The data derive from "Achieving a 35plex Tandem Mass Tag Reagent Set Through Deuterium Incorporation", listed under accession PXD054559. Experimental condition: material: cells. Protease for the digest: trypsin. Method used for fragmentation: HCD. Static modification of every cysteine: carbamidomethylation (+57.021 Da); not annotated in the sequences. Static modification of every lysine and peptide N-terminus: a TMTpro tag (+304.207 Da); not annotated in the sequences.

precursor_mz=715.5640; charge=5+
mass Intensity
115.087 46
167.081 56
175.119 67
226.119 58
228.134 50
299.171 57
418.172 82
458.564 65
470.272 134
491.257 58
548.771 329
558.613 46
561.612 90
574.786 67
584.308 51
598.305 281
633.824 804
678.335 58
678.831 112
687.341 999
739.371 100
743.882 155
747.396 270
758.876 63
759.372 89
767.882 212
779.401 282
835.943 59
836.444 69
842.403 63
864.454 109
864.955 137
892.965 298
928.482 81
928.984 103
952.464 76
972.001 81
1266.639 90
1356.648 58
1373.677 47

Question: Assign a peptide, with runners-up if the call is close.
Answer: GAQGEPHDVAPNGPSAGGLAIPQSSSSSSRPPTR
Probability: 99%

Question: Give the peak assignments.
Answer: 175.119 y1+, 226.119 int(PQ), 228.134 int(GGL), 299.171 int(AGGL), 458.564 y13+++, 470.272 y4+, 491.257 b7++, 548.771 b8++, 574.786 y11++, 598.305 b9++, 633.824 b10++, 678.335 y13-H2O++, 678.831 y13-NH3++, 687.341 y13++, 739.371 b12++, 743.882 y14++, 747.396 b5+, 758.876 b13-H2O++, 759.372 b13-NH3++, 767.882 b13++, 779.401 y15++, 835.943 y16++, 836.444 y16++ isotope, 864.454 y17++, 864.955 y17++ isotope, 892.965 y18++, 928.482 y19++, 928.984 y19++ isotope, 952.464 b18++, 972.001 y20++, 1266.639 b10+, 1356.648 y13-NH3+, 1373.677 y13+